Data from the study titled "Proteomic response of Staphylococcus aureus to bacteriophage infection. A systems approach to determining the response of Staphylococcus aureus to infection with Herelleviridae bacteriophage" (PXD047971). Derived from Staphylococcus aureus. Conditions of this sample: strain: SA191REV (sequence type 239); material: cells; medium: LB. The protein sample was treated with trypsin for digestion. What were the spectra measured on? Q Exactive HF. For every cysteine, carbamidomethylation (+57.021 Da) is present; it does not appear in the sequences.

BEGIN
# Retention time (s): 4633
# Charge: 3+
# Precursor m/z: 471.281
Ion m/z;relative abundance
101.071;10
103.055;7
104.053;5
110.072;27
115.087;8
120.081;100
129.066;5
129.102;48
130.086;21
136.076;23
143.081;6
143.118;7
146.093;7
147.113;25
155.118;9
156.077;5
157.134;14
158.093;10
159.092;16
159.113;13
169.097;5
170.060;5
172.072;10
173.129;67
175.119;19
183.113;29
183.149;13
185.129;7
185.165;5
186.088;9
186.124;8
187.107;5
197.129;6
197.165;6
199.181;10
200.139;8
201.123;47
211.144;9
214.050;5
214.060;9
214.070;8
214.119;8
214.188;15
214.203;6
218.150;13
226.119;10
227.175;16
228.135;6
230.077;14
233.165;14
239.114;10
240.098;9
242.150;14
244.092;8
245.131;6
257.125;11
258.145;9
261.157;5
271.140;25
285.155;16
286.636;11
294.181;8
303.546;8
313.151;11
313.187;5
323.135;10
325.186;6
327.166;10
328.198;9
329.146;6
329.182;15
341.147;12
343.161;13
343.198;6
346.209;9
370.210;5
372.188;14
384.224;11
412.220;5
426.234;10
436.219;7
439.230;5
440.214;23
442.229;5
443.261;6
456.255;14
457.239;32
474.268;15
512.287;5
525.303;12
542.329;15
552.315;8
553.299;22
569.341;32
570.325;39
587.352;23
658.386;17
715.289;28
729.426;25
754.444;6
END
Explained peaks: y1 = 147.113, y2 = 218.150, y3 = 346.209, y4 = 474.268, y5 = 587.352, y5²⁺ = 294.181, y6 = 658.386, y7 = 729.426, b3 = 343.198, b4 = 457.239, b5 = 570.325, b7 = 754.444, y1-H2O = 129.102, y1-NH3 = 130.086, y2-H2O = 200.139, y2-NH3 = 201.123, y3-H2O = 328.198, y3-NH3 = 329.182, y4-H2O = 456.255, b2-NH3 = 211.144, b3-H2O = 325.186, b4-H2O = 439.230, b4-NH3 = 440.214, b5-H2O = 552.315, b5-NH3 = 553.299, b10-NH3²⁺ = 525.303, a5 = 542.329, AIQ internal = 313.187, VDN internal = 329.146, DNL internal = 343.161, IQQ internal = 370.210, AAIQ internal = 384.224, VDNL internal = 442.229, imm. Q = 101.071
Peptide candidates: {"KVDNLLAAIQQAK": "99%"}
Modifications: none; Molecular formula: C62H110N18O19; Monoisotopic mass: 1410.8195 Da; Bonds covered: 10 of 12; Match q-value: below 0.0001; Residues the ladder does not order: K1-D3